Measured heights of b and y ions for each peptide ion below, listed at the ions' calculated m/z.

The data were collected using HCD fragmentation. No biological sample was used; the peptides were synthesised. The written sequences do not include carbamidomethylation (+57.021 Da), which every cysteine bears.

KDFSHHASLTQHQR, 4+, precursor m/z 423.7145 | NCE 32
175.119 58 y1
220.622 35 y3++
303.178 71 y2
335.175 18 y5++
359.856 93 y9+++
376.677 15 b6++
435.233 37 y7++
440.236 100 y3
455.712 16 b8++
470.752 42 y8++
478.230 20 b4
483.576 28 y12+++
512.254 21 b9++
521.919 100 y13+++
539.281 58 y9++
568.295 55 y4
615.289 41 b5
651.327 24 y11++
669.343 55 y5
869.459 17 y7

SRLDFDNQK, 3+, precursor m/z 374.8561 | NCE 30
147.113 100 y1
195.111 1 y3++
236.629 4 b4++
244.140 25 b2
275.171 5 y2
357.224 16 b3
389.214 20 y3
472.251 90 b4
504.241 25 y4
619.320 8 b5
651.310 6 y5
734.347 3 b6

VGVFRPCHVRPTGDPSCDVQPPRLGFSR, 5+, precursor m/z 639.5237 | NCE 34
157.097 11 b2
175.119 17 y1
256.166 2 b3
280.171 1 b5++
310.515 1 y8+++
416.743 3 y7++
465.269 37 y8++
477.242 4 b8++
477.910 2 y12+++
526.937 6 b14+++
529.299 20 y9++
539.272 7 y14+++
578.833 47 y10++
588.298 2 b16+++
604.827 3 b10++
630.304 4 y17+++
636.346 42 y11++
716.362 51 y12++
735.426 26 y6
759.878 21 y13++
789.902 100 b14++
808.404 31 y14++
816.419 4 b7
838.428 4 b15++
879.092 4 y23+++
881.944 6 b16++
993.479 4 y18++
1019.473 6 b18++

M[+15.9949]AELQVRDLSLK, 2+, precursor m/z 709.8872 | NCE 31
147.113 100 y1
219.080 71 b2
260.197 60 y2
347.229 46 y3
348.122 70 b3
460.313 80 y4
461.206 15 b4
479.788 2 y8++
480.234 13 b8++
536.330 31 y9++
536.776 7 b9++
575.340 10 y5
580.292 26 b10++
589.265 10 b5
600.851 31 y10++
688.333 10 b6
731.441 31 y6
830.509 31 y7
844.435 3 b7
958.568 43 y8
1071.652 43 y9
1159.578 39 b10
1200.695 29 y10
1271.732 10 y11
1272.662 41 b11

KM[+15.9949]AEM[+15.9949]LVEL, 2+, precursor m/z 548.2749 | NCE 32
132.102 34 y1
261.145 12 y2
276.138 7 b2
312.130 45 b5++
347.175 3 b3
368.672 10 b6++
418.206 3 b7++
476.217 11 b4
623.253 68 b5
736.337 100 b6
835.405 31 b7
964.448 16 b8

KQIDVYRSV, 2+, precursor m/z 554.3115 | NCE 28
118.086 1 y1
205.118 3 y2
257.161 13 b2
361.219 5 y3
369.693 1 y6++
370.245 14 b3
426.235 1 y7++
452.256 7 b7++
485.272 10 b4
490.264 4 y8++
495.772 3 b8++
524.283 22 y4
584.340 4 b5
623.351 31 y5
738.378 54 y6
747.404 2 b6
851.462 100 y7
979.521 69 y8

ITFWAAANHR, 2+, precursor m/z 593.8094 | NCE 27
175.119 6 y1
215.139 23 b2
312.178 5 y2
320.170 2 y6++
362.207 8 b3
413.209 21 y7++
426.221 11 y3
486.744 80 y8++
497.258 23 y4
537.267 42 y9++
548.287 8 b4
568.295 61 y5
619.324 7 b5
639.332 100 y6
690.361 2 b6
761.398 1 b7
825.411 63 y7
875.441 1 b8
972.480 38 y8
1012.500 2 b9
1073.528 7 y9

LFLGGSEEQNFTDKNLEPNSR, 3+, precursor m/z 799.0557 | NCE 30
175.119 13 y1
261.160 81 b2
374.244 5 b3
473.247 70 y4
479.259 7 y8++
587.297 6 y10++
602.289 19 y5
715.373 15 y6
717.852 9 y12++
781.882 9 y13++
829.416 18 y7
846.403 13 y14++
910.924 10 y15++
954.440 10 y16++
957.511 16 y8
982.951 28 y17++
1011.462 100 y18++
1068.004 54 y19++
1072.538 7 y9
1141.538 10 y20++
1173.586 15 y10

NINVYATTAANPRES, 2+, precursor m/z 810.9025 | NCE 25
228.134 49 b2
342.177 61 b3
391.194 2 y3
441.246 58 b4
488.246 55 y4
590.783 3 y11++
602.289 33 y5
604.309 13 b5
673.326 39 y6
675.346 15 b6
697.339 3 y13++
744.363 31 y7
758.381 3 b14++
776.394 6 b7
845.411 30 y8
877.441 3 b8
946.459 56 y9
948.479 4 b9
1017.496 60 y10
1019.516 6 b10
1133.559 3 b11
1180.559 100 y11
1279.628 15 y12
1393.671 22 y13

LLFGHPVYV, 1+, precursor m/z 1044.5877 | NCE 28
281.150 8 y2
477.271 30 y4
568.324 100 b5
614.330 8 y5
665.377 14 b6
671.351 5 y6
764.445 40 b7
818.420 16 y7
927.509 39 b8

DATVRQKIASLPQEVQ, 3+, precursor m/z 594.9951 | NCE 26
147.076 20 y1
187.071 3 b2
246.145 3 y2
288.119 2 b3
387.187 1 b4
492.285 1 b9++
535.801 2 b10++
543.289 2 b5
592.343 35 b11++
640.870 4 b12++
671.347 3 b6
704.899 35 b13++
713.383 4 y6
769.420 100 b14++
818.954 29 b15++
912.526 1 b8
1183.679 3 b11